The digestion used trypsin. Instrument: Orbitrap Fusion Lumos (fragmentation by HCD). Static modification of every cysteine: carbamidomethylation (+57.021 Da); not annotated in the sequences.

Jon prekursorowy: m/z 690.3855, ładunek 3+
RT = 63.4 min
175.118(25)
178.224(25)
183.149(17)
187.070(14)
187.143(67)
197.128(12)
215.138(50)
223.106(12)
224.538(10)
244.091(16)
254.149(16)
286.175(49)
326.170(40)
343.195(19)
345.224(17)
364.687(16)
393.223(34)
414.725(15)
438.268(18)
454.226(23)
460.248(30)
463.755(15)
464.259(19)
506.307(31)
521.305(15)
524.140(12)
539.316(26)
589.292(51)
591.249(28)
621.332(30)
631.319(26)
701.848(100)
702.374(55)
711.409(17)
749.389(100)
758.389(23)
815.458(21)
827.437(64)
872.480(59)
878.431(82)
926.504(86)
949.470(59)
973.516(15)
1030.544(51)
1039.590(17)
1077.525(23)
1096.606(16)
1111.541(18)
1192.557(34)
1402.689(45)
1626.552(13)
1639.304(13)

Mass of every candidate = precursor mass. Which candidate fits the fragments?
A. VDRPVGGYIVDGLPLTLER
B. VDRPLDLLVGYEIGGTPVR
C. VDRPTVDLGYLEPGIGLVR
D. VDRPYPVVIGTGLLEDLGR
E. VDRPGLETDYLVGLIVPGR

Answer: D

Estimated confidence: 0.99
Annotation: 926.50 is b(8), 827.44 is b(7), 872.48 is y(8), 702.37 is y(6), 589.29 is y(5), 1030.54 is y(10), 460.25 is y(4), 631.32 is b(5), 175.12 is y(1), 815.46 is y(7), 345.22 is y(3), 1039.59 is b(9), 364.69 is b(6)++, 1096.61 is b(10), 973.52 is y(9), 463.76 is b(8)++
Likely also present: TIAVTALPLDQAEGADIFAR (3+, m/z 691.37): 215.14 is b(2), 286.18 is b(3), 393.22 is y(3), 506.31 is y(4), 621.33 is y(5), 749.39 is y(7), 878.43 is y(8), 949.47 is y(9), 1077.53 is y(10), 1192.56 is y(11), 1402.69 is y(13)